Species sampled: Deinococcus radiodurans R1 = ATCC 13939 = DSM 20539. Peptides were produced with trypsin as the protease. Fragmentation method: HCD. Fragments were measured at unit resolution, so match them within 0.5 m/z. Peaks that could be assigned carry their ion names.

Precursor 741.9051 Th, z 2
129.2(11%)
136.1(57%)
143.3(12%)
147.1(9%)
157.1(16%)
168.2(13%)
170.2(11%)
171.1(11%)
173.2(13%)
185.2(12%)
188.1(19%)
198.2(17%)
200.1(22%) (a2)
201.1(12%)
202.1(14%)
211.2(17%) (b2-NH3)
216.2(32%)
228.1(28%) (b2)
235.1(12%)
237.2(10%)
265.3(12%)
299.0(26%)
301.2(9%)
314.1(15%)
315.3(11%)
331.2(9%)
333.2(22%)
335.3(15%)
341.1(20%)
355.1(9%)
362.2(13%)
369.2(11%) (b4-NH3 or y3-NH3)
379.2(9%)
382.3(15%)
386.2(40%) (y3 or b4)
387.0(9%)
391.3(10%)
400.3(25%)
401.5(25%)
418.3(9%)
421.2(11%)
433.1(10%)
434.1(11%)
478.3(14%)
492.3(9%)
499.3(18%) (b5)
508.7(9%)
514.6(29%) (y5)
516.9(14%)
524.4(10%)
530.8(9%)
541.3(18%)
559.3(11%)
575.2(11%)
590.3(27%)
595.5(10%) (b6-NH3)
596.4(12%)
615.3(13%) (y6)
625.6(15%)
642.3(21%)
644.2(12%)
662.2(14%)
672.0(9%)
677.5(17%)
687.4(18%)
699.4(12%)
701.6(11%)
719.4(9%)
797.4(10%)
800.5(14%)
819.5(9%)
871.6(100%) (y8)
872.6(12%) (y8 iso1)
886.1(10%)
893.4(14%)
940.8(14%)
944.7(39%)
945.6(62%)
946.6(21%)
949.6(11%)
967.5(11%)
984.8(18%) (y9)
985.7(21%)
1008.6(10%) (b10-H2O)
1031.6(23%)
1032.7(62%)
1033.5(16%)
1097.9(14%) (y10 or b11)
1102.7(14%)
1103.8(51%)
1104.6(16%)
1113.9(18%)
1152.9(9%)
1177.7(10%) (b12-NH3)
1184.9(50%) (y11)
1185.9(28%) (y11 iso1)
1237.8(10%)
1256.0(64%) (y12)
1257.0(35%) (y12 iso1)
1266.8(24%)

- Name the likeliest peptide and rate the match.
  VQASLLQQTGAPNR [near certain]

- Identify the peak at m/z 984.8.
  The ion at m/z 984.8 is y9, corresponding to the last 9 residues (LQQTGAPNR), charge 1+.

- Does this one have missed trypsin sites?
  No, none.

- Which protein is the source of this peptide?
  N-acetylmuramoyl-L-alanine amidase, putative (DR_1387, Q9RUJ9), residues 300 to 313.

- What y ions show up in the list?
  y5, y6, y8, y9, y11 and y12.